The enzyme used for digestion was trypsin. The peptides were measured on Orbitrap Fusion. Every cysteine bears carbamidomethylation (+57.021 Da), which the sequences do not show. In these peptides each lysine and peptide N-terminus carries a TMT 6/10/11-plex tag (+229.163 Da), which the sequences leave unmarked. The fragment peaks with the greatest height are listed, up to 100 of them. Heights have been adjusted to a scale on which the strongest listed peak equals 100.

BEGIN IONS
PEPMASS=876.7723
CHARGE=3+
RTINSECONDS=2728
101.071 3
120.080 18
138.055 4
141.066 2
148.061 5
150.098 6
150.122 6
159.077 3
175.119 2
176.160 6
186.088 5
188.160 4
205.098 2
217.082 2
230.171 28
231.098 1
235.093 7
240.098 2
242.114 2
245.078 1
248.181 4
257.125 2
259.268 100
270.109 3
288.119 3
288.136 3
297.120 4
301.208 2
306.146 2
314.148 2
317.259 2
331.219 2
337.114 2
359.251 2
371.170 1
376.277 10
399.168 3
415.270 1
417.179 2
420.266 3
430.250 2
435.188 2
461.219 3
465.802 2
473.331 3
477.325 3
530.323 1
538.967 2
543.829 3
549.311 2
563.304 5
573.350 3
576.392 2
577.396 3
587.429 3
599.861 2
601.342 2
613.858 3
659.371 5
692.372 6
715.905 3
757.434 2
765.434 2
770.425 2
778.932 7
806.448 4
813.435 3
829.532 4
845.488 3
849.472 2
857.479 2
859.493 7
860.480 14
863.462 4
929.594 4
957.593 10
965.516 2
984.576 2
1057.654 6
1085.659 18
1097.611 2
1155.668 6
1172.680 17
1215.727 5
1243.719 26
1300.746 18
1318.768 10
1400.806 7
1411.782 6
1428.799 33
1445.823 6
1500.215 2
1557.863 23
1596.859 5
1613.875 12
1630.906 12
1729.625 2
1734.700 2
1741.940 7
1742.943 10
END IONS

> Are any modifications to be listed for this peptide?
No, there is none to report.

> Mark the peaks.
- y1, 148.061
- y2, 235.093
- b1, 587.429
- b3, 829.532
- b3++, 415.270
- b4, 957.593
- b5, 1085.659
- b6, 1172.680
- b7, 1243.719
- b8, 1300.746
- b9, 1428.799
- b10++, 778.932
- b11, 1613.875
- b12, 1741.940
- y2-H2O, 217.082
- y3-H2O, 288.119
- y4-H2O, 435.188
- b9-NH3, 1411.782
- b10-NH3++, 770.425
- b11-NH3, 1596.859
- a4, 929.594
- a5, 1057.654
- a7, 1215.727
- a9, 1400.806
- internal AGQ, 257.125
- internal FGT-H2O, 288.136
- internal FGT, 306.146
- internal GQQ, 314.148
- internal QNQ, 371.170
- internal QGQF, 461.219
- immonium Q, 101.071
- immonium F, 120.080
- tag ion, 230.171
- b12 M+1, 1742.943

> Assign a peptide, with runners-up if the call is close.
- KQNQQSAGQQGQFGTEFASE | very strong